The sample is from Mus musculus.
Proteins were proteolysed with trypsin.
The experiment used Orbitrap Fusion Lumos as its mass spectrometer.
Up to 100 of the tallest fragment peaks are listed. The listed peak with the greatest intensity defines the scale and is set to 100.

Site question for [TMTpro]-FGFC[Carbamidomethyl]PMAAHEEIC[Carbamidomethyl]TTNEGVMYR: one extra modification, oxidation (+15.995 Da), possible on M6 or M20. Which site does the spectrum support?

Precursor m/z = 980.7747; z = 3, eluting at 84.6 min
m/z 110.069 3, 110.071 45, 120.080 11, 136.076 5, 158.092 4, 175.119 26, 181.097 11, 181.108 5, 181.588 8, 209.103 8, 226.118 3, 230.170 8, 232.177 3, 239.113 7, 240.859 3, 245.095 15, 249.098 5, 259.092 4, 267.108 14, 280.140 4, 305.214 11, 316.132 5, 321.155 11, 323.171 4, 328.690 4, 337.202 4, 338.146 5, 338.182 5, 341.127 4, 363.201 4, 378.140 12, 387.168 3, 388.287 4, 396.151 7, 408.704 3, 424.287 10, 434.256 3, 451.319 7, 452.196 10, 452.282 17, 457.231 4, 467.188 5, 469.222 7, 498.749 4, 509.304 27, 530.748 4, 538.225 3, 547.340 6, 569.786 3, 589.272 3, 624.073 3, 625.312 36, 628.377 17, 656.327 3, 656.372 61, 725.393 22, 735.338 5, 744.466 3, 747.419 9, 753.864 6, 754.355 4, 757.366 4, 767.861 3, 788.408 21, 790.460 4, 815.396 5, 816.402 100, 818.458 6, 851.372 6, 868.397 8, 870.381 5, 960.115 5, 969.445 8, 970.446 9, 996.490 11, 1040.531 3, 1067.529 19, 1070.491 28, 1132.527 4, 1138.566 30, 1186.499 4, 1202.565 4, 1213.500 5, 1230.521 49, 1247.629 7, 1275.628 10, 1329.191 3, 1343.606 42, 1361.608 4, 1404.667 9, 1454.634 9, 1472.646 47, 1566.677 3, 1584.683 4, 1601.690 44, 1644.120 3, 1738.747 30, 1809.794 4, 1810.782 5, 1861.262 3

The modified residue is M6: [TMTpro]-FGFC[Carbamidomethyl]PM[Oxidation]AAHEEIC[Carbamidomethyl]TTNEGVMYR. The fragment evidence, y(10) at 1230.521, y(12) at 1472.646 and y(13) at 1601.690, agrees with M6 but not with M20.

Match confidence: 99%
Fragment annotation: 175.119 y(1), 338.182 y(2), 469.222 y(3), 625.312 y(5), 754.355 y(6), 868.397 y(7), 969.445 y(8), 1070.491 y(9), 1230.521 y(10), 1343.606 y(11), 1472.646 y(12), 1601.690 y(13), 1738.747 y(14), 1809.794 y(15), 452.282 b(1), 509.304 b(2), 656.372 b(3), 816.402 b(4), 1202.565 b(8), 158.092 y(1)-NH3, 321.155 y(2)-NH3, 452.196 y(3)-NH3, 851.372 y(7)-NH3, 1213.500 y(10)-NH3, 1454.634 y(12)-H2O, 996.490 b(6)-CH4SO, 1067.529 b(7)-CH4SO, 1138.566 b(8)-CH4SO, 1275.628 b(9)-CH4SO, 1404.667 b(10)-CH4SO, 424.287 a(1), 628.377 a(3), 788.408 a(4), 181.108 int AH-CO, 209.103 int AH, 239.113 int HE-CO, 245.095 int PM[Oxidation], 249.098 int HE-H2O, 259.092 int EE, 267.108 int HE, 280.140 int AAH, 316.132 int PM[Oxidation]A, 338.146 int AHE, 378.140 int HEE-H2O, 387.168 int PM[Oxidation]AA, 396.151 int HEE, 467.188 int AHEE, 110.071 imm. H, 120.080 imm. F, 136.076 imm. Y, 305.214 tag ion, 970.446 y(8) 13C, 1810.782 y(15) 13C